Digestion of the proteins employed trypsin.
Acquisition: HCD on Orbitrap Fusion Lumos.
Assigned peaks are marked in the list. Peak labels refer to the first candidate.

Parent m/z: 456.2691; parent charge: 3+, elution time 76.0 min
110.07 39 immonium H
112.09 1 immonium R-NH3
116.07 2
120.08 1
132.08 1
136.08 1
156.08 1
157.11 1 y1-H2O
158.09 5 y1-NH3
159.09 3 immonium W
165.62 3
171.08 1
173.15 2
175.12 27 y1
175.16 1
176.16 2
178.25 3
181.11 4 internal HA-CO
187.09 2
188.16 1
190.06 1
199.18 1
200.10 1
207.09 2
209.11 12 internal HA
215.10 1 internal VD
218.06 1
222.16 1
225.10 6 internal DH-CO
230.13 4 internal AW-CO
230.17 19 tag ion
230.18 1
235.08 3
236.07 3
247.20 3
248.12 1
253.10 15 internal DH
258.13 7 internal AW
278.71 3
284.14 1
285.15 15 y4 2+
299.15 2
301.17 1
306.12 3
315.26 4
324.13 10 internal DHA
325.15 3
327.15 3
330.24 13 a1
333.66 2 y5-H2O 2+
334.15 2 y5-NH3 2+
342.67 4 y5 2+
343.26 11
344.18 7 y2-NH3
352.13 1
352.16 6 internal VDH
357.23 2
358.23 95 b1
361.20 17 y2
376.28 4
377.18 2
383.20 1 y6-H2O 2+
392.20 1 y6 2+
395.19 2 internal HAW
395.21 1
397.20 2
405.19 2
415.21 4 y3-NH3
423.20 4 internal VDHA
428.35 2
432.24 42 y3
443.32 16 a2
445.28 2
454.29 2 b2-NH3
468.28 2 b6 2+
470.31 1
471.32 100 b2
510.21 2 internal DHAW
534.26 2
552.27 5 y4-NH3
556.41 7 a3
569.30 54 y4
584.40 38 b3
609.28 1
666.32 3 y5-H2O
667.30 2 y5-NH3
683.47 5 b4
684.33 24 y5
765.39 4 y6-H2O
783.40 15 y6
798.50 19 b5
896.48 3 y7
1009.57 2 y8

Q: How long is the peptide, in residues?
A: Peptide length = 9 residues.

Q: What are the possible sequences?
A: [TMT6plex]-QLIVDHAWR (confident, 99%)